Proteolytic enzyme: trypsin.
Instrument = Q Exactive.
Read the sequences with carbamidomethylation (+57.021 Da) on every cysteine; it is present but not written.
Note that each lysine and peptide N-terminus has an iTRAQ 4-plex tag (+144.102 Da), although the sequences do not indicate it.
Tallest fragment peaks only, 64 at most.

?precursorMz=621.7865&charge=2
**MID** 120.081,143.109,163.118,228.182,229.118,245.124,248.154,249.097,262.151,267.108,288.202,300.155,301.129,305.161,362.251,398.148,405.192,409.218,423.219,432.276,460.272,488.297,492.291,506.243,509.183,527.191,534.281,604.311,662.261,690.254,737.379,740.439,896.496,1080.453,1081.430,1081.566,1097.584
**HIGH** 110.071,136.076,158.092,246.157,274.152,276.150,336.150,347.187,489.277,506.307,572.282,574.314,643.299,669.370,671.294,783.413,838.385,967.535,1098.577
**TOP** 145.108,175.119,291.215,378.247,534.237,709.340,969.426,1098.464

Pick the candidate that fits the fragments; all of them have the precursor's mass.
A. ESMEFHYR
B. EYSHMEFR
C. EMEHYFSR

Select C (EMEHYFSR).

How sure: confident
Labelled peaks:
ion	m/z
imm. H	110.071
imm. F	120.081
imm. Y	136.076
cleaved tag	145.108
y1-NH3	158.092
y1	175.119
y2-NH3	245.124
a1	246.157
y2	262.151
b1	274.152
b4^2	336.150
internal MEH	398.148
b2	405.192
y3	409.218
a3	506.243
b3	534.237
y4	572.282
a4	643.299
b4	671.294
y5	709.340
y6	838.385
y7	969.426